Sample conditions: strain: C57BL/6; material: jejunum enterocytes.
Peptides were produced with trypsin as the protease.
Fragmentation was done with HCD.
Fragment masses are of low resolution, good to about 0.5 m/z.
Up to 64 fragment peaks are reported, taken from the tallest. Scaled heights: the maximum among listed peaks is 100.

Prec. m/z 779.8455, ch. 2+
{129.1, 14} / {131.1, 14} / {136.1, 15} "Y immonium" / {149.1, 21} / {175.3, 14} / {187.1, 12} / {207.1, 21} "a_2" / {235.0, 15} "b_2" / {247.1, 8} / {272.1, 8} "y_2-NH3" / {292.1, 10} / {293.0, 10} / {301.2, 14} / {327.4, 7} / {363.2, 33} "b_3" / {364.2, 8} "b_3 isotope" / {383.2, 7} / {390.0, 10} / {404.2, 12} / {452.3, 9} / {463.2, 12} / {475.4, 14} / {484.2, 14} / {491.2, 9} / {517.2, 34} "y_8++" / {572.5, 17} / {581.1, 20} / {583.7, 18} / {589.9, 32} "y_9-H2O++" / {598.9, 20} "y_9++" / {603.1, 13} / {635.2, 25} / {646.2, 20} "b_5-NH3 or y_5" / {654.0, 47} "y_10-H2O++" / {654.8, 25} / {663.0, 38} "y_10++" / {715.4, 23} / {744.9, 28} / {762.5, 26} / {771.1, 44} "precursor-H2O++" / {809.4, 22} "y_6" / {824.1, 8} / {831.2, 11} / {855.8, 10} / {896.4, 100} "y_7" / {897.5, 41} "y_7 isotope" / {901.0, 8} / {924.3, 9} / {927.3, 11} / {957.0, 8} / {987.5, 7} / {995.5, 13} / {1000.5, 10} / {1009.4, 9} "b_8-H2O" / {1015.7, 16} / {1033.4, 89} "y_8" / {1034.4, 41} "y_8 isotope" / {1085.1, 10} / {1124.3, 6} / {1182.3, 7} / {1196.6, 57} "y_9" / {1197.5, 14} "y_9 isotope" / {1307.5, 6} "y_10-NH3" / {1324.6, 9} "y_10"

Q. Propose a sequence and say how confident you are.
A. AYQYHSYNGWNR
Confidence: firm, 99%

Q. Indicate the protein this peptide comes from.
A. DnaJ homolog subfamily C member 10 (Dnajc10, Q9DC23), residues 644 to 655.

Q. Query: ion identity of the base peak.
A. The identity of the m/z 896.4 peak is y_7: the last 7 residues (SYNGWNR), charge 1+.

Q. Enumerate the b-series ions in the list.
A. b2 and b3.

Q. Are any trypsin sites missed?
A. No site was missed.